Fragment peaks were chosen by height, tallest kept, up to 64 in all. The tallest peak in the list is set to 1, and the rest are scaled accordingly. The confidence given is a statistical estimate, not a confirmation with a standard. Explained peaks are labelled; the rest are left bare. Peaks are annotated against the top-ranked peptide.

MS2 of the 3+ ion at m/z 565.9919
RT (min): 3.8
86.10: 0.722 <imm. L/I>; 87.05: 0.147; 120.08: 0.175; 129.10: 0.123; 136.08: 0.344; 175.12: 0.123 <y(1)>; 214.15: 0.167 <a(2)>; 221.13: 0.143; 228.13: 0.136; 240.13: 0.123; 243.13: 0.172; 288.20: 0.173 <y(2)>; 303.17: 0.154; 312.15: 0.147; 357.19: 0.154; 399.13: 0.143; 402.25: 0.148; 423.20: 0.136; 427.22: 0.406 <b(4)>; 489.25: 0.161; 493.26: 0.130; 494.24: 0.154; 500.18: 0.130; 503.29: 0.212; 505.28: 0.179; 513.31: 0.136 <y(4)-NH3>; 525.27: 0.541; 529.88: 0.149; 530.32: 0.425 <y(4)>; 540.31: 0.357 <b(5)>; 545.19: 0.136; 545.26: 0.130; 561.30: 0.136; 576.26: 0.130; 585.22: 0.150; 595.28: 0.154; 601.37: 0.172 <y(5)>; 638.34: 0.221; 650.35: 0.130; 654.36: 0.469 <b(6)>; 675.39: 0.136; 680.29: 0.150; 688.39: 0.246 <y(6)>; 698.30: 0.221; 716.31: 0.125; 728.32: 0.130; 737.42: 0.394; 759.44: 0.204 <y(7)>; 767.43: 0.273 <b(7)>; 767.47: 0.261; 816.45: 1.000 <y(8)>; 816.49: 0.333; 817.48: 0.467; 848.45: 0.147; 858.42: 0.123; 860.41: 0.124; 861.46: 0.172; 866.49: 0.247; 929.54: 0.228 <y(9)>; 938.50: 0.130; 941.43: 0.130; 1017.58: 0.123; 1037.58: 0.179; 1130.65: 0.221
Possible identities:
* [Carbamidomethyl]-ALNALNLLGASALELR [very weak]
* [Carbamidomethyl]-ALNALNIIGASALELR [very weak]
These differ only by I and L, which have the same mass.

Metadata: The sample: organism: Helicobacter pylori. Digested with trypsin.